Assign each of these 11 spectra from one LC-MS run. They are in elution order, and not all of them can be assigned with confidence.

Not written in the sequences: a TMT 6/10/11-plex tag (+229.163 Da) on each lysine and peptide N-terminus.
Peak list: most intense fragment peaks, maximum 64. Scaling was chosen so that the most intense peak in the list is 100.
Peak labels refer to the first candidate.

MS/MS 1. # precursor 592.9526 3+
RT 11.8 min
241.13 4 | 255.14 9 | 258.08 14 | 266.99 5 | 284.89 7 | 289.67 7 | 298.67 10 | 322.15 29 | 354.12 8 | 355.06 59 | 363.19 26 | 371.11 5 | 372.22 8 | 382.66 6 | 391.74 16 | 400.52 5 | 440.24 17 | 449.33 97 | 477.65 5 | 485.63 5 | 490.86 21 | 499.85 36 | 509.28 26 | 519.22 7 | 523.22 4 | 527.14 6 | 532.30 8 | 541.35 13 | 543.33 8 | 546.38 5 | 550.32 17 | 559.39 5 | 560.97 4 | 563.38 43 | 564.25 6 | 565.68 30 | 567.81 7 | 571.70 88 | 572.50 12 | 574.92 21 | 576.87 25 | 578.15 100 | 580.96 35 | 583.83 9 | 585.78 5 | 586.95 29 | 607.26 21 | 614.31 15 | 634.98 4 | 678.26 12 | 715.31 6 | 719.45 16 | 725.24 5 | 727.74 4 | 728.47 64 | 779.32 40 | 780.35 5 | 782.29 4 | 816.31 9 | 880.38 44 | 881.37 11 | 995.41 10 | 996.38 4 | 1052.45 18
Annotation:
449.33  b7++
728.47  b13++
880.38  y8
779.32  y7
499.85  b8++
586.95  precursor-H2O+++
322.15  y2
509.28  b3
363.19  b5++
576.87  b10-H2O++
607.26  y5
490.86  b8-H2O++
1052.45  y10
550.32  y4 or b9++
440.24  b7-H2O++
391.74  b6++
719.45  b13-H2O++
614.31  b11++
541.35  b9-H2O++
678.26  y6
881.37  y8 isotope
298.67  b4++
995.41  y9
255.14  b3++
372.22  b2
354.12  b2-H2O or b5-H2O++
532.30  y4-H2O
780.35  y7 isotope
585.78  b10++
725.24  b5
996.38  y9 isotope
634.98  y12++
782.29  b6
Peptide call: AAHSEGN[+0.9840]TTAGLDM[+15.9949]R
Confidence in the match: very strong
Formula: C68[13C]4H118N21[15N]O28S
Cleavages seen: 11 of 14
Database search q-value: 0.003
From protein: T-complex protein 1 subunit beta (CCT2, P78371)

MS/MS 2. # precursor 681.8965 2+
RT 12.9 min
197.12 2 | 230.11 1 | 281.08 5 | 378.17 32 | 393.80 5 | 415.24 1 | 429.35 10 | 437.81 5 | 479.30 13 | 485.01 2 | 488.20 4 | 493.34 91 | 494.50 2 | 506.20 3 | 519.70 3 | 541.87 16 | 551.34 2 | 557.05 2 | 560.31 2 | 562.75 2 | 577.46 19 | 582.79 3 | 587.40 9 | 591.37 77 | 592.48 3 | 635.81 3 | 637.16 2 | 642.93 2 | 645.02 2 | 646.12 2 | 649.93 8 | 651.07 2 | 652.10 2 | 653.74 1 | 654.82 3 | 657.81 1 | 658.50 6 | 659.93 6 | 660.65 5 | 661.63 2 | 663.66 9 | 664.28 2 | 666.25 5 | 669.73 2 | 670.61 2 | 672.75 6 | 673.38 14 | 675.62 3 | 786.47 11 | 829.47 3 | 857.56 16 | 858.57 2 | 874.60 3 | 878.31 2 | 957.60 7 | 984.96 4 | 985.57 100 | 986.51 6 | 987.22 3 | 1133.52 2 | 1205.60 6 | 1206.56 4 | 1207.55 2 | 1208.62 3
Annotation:
985.57  b5
493.34  b5++
591.37  b7++
378.17  y3
541.87  b6++
857.56  b4
786.47  b3
429.35  b4++
587.40  b1
957.60  a5
658.50  b2
986.51  b5 isotope
281.08  y2
488.20  y4-H2O
506.20  y4
858.57  b4 isotope
Peptide call: KAQAQPVM[+31.9898]
Confidence in the match: strong
Formula: C53[13C]8H105N13[15N]2O17S
Cleavages seen: 7 of 7
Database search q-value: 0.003
From protein: ATP synthase peripheral stalk subunit b, mitochondrial (ATP5PB, P24539)

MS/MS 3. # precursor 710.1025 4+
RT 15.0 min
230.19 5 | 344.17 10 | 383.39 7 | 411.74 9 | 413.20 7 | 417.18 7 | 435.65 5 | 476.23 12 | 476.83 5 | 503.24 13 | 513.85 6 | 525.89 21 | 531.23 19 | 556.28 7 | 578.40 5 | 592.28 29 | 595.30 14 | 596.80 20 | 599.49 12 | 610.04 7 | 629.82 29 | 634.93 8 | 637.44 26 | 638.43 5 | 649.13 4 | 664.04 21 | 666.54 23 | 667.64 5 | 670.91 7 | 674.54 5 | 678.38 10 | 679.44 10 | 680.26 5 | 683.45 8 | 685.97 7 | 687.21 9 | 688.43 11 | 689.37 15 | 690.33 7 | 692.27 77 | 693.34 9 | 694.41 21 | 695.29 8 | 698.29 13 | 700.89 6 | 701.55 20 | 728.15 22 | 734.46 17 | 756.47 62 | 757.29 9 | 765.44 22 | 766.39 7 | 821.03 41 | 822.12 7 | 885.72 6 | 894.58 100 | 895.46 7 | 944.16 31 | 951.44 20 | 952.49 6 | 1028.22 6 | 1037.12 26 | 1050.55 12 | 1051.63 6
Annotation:
894.58  y17++
692.27  y13++
756.47  y15++
821.03  y16++
944.16  y18++
629.82  y18+++
637.44  b4
1037.12  y20++
765.44  b5
728.15  y14++ or b12++
694.41  y6-H2O
664.04  b10++
951.44  b7
596.80  y17+++
734.46  y21+++
599.49  b9++
1050.55  b8
344.17  b1
695.29  y6-H2O isotope
634.93  y12++
413.20  a2
766.39  b5 isotope
1051.63  b8 isotope
513.85  y10++
638.43  b4 isotope
Peptide call: NPPVQGEVM[+15.9949]EGADNQGAGEQGRPVR
Confidence in the match: very strong
Formula: C113[13C]4H190N37[15N]O42S
Cleavages seen: 10 of 24
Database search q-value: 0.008
From protein: Y-box-binding protein 1 (YBX1, P67809)
Peptide ends: one end was not made by the enzyme

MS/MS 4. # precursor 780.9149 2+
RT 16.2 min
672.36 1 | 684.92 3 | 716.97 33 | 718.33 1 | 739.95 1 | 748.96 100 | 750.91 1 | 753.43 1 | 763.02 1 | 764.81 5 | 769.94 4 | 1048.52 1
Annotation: nothing assigned
Peptide call: no peptide assigned

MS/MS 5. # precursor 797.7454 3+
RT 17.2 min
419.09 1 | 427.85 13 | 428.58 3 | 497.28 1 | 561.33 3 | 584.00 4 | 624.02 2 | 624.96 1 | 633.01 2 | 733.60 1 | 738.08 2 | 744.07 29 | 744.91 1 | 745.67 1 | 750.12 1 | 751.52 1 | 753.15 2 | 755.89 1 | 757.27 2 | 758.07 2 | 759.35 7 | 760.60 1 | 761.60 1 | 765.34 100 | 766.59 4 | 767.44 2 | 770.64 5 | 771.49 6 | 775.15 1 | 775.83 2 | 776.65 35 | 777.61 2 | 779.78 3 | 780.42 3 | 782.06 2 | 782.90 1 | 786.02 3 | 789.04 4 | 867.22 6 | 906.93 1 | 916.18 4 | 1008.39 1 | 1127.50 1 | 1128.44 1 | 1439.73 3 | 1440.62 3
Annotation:
765.34  precursor-H3PO4+++
427.85  y5++
916.18  y14++
584.00  y9-H3PO4++
561.33  b3
1439.73  b12-H3PO4
633.01  y9++
Peptide call: M[+15.9949]ALPPQEDATAS[+79.9663]PPRQK
Confidence in the match: weak

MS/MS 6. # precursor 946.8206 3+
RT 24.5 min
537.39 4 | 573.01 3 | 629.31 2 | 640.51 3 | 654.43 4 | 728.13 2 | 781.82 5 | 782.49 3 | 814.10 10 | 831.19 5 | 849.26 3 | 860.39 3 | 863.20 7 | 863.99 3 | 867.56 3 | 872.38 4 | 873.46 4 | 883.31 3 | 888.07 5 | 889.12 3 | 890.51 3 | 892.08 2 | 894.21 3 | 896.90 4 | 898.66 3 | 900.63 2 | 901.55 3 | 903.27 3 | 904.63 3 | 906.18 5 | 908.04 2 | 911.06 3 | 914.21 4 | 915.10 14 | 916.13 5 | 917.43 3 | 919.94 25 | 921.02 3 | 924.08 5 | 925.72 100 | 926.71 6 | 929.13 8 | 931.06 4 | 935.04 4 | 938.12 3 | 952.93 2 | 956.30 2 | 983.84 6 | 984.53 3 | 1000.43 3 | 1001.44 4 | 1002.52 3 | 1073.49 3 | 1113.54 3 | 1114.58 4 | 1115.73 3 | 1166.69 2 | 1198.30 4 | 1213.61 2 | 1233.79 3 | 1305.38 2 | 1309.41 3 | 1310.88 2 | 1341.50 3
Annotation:
919.94  b12++
814.10  b10++
872.38  y9
1000.43  y10
1113.54  y11
1073.49  b5
629.31  y6
Peptide call: EEVKEAYM[+15.9949]GN[+0.9840]VLQGGEGQAPTR
Confidence in the match: weak
Also possible: EEVKEAYM[+15.9949]GNVLQ[+0.9840]GGEGQAPTR (weak)
From protein: Acetyl-CoA acetyltransferase, mitochondrial (ACAT1, P24752)

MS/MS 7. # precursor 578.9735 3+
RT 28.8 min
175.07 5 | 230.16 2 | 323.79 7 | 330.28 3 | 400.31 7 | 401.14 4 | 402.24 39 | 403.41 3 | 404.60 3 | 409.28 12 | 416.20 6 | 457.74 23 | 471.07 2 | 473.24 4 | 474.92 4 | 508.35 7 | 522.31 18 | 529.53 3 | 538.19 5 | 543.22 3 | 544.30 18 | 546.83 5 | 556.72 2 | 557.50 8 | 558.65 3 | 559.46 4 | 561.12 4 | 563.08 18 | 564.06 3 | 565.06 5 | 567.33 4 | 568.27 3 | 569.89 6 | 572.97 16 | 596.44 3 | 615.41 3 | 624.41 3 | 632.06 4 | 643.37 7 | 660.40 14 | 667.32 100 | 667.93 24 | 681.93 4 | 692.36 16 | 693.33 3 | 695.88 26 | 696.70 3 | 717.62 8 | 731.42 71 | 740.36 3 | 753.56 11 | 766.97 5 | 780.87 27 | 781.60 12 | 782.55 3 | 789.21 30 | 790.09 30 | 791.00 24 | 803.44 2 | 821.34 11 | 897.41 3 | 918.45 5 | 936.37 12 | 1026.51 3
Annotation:
667.32  y12++
731.42  b12++
402.24  b2
780.87  b13++
695.88  b11++
457.74  b7++
522.31  b8++
544.30  b4
572.97  precursor-H2O+++
692.36  y6
660.40  b10++
936.37  y8
821.34  y7
643.37  b5
416.20  y4
546.83  y9++
175.07  y1
918.45  y8-H2O
473.24  b3
632.06  y11++
403.41  b2 isotope
897.41  b7-NH3
1026.51  b8-NH3
615.41  a5
596.44  y10++
693.33  y6 isotope
803.44  y7-H2O
Peptide call: GDAAVRDELM[+31.9898]AAVR
Confidence in the match: strong
Formula: C68[13C]4H124N21[15N]O25S
Cleavages seen: 11 of 13
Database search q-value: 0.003
From protein: 26S proteasome non-ATPase regulatory subunit 6 (PSMD6, Q15008)

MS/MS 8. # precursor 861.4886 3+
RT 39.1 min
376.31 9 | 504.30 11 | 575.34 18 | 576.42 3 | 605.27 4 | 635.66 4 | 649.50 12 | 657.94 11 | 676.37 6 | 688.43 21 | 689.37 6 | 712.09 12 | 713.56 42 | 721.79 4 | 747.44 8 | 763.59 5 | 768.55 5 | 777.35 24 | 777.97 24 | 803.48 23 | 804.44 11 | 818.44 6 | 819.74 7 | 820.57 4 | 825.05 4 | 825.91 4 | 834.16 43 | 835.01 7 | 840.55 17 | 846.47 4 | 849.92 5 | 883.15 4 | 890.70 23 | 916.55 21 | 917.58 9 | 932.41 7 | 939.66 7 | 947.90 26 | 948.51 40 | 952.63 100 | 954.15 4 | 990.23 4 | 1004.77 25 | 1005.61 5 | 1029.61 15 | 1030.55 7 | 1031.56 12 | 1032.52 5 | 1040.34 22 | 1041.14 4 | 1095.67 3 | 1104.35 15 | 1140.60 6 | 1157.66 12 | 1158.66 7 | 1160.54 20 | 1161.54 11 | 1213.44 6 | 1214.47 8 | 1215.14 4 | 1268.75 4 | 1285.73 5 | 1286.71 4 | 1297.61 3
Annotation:
834.16  b14++
713.56  b12++
947.90  b16++
1004.77  b17++
777.35  b13++
890.70  b15++
803.48  y5
1040.34  b18++
916.55  y6
688.43  y4
1160.54  b10
575.34  y3
1104.35  b19++
1029.61  y7
1157.66  y8
649.50  b11++
1031.56  b9
712.09  y10++
804.44  y5 isotope
1161.54  b10 isotope
504.30  y2
917.58  y6 isotope
376.31  y1
747.44  b5
932.41  b8
1030.55  y7 isotope
1158.66  y8 isotope
818.44  b6
689.37  y4 isotope
676.37  b4
1032.52  b9 isotope
1285.73  y9
1286.71  y9 isotope
1268.75  y9-NH3
605.27  b3
954.15  y16++
825.91  y12++
883.15  y14++
576.42  y3 isotope
1297.61  b11
Peptide call: M[+31.9898]VLAAAGGVEHQQLLDLAQK
Confidence in the match: strong
Formula: C107[13C]8H194N28[15N]2O34S
Cleavages seen: 16 of 19
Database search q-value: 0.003
From protein: Cytochrome b-c1 complex subunit 1, mitochondrial (UQCRC1, P31930)

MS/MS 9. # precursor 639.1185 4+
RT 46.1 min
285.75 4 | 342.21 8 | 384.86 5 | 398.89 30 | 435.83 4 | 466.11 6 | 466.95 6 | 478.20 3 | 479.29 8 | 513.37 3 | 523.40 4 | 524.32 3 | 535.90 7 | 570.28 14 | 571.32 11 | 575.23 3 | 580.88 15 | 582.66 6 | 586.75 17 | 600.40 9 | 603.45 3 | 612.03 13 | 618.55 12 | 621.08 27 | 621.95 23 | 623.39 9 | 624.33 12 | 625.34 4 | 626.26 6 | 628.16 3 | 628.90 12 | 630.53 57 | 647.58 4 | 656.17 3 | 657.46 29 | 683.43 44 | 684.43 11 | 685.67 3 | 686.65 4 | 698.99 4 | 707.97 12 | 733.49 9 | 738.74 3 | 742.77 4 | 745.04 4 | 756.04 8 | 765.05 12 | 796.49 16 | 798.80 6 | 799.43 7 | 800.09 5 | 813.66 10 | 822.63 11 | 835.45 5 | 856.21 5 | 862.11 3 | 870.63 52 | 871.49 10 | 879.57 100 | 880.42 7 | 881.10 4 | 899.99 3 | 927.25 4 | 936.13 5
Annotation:
879.57  y13++
870.63  y13-H2O++
683.43  y4 or b4
398.89  b5++
796.49  b5
570.28  b3
765.05  y11++
756.04  y11-H2O++
Peptide call: PNEILQTLLDLFFPGYSK
Confidence in the match: weak

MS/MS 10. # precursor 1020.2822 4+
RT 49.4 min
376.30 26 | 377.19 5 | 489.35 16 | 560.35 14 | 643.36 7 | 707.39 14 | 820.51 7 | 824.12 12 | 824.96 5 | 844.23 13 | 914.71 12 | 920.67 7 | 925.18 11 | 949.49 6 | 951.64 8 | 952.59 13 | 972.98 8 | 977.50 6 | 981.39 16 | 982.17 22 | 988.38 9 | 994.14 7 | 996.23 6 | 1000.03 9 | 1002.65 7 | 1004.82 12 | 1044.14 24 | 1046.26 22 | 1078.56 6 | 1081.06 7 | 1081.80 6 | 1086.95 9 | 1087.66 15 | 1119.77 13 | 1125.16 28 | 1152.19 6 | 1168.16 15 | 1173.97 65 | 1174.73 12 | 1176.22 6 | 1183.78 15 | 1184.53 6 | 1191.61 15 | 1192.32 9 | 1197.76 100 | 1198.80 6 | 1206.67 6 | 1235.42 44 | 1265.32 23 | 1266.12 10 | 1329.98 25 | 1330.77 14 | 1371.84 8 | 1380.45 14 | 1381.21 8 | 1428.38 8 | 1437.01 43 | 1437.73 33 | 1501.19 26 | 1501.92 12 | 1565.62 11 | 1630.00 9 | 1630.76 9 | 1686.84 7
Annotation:
1437.01  b20++
376.30  y1
1501.19  b21++
1329.98  b18++
1265.32  b17++
489.35  y2
1183.78  b16++
707.39  y4
560.35  y3
1380.45  b19++
1119.77  b15++
1565.62  b22++
1630.00  b23++
820.51  y5
1002.65  y14++
949.49  y6
1206.67  y8
1078.56  y7
377.19  y1 isotope
Peptide call: QVLDNLTMEKSDLEM[+31.9898]QYETLQEELM[+15.9949]ALK
Confidence in the match: weak
Also possible: QVLDNLTM[+31.9898]EKSDLEMQYETLQEELM[+15.9949]ALK (weak)
From protein: Keratin, type I cytoskeletal 9 (KRT9, P35527)

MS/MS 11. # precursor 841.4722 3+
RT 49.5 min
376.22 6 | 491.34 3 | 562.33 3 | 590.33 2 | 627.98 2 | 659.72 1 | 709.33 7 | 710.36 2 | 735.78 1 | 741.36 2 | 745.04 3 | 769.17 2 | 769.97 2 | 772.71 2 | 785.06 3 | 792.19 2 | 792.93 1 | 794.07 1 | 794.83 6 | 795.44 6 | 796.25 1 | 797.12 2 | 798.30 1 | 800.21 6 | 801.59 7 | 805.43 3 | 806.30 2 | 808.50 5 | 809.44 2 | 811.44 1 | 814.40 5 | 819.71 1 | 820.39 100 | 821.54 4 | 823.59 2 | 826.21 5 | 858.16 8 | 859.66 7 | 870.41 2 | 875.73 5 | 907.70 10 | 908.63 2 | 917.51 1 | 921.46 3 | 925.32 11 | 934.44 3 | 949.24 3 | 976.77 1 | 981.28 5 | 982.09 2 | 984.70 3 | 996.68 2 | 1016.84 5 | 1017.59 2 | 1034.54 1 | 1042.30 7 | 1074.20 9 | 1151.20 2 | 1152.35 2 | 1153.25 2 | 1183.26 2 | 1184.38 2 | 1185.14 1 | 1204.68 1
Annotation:
907.70  b14++
1074.20  b17++
858.16  b13++
859.66  y13++
709.33  y4
801.59  b12++
376.22  y1
808.50  y5
562.33  y3
491.34  y2
745.04  b11++
921.46  y6
934.44  b6
805.43  b5
710.36  y4 isotope
809.44  y5 isotope
Peptide call: M[+15.9949]LAEDELRDAVLLVFAN[+0.9840]K
Confidence in the match: very strong
Formula: C107[13C]8H190N24[15N]2O34S
Cleavages seen: 9 of 17
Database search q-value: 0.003

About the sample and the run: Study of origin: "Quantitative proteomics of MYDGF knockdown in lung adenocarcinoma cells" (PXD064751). In terms of species, the sample is from Homo sapiens. The study examines which biological processes MYDGF regulates in lung cells, following its identification as a candidate regulator in EGFR wild-type lung adenocarcinoma. Cells from a normal lung fibroblast line, an EGFR wild-type and an EGFR-mutant adenocarcinoma line were treated with control or MYDGF siRNA and compared by TMT 6-plex proteomics. All six runs are strong cation exchange fractions of one pooled TMT mix. Proteins were digested with trypsin. The mass spectrometer used was Orbitrap Fusion Lumos, with CID as the fragmentation method. Fragment masses are of low resolution, good to about 0.5 m/z.